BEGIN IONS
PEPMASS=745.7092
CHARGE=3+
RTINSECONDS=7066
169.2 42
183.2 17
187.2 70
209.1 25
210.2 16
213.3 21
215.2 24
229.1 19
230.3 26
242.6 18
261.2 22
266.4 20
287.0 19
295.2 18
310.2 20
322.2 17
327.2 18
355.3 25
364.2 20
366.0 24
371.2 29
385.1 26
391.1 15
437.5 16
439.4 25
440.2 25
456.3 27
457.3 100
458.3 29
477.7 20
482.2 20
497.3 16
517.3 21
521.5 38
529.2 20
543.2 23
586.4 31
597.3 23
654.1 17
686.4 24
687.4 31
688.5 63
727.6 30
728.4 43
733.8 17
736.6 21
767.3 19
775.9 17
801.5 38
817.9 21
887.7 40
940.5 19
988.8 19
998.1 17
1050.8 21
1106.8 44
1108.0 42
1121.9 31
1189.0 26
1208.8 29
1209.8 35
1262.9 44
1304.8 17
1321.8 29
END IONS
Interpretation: DVESADALIISAYSLTEGPQR - 99%
PTMs: none
Molecular formula: C96H155N25O36
Theoretical neutral mass: 2234.1067 Da
Precursor error: -0.4 ppm
Matched intensity: 32%
Backbone bonds with an ion: 11 of 20
From protein: Carbohydrate kinase, PfkB family (DR_1525, Q9RU69)
Location: 125-145
Protein's organism: Deinococcus radiodurans
Neutral mass: 2234.106 Da
Fragment assignments: 457.3 [y4+]; 586.4 [y5+ +E]; 687.4 [y6+ +T]; 887.7 [y8+ +SL]; 1050.8 [y9+ +Y]; 1121.9 [y10+ +A]; 1208.8 [y11+ +S]; 1321.8 [y12+ +I]; 215.2 [b2+ +DV]; 688.5 [b7+]; 801.5 [b8+ +L]; 439.4 [y4-H2O+]; 187.2 [a2+]; 458.3 [y4+ isotope]

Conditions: Species of origin: Deinococcus radiodurans R1 = ATCC 13939 = DSM 20539. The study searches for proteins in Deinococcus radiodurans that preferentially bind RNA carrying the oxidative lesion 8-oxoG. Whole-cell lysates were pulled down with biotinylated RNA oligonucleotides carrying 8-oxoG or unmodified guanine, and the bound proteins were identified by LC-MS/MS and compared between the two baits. Digestion: trypsin. The fragmentation method was HCD. Fragment tolerance: 0.5 m/z.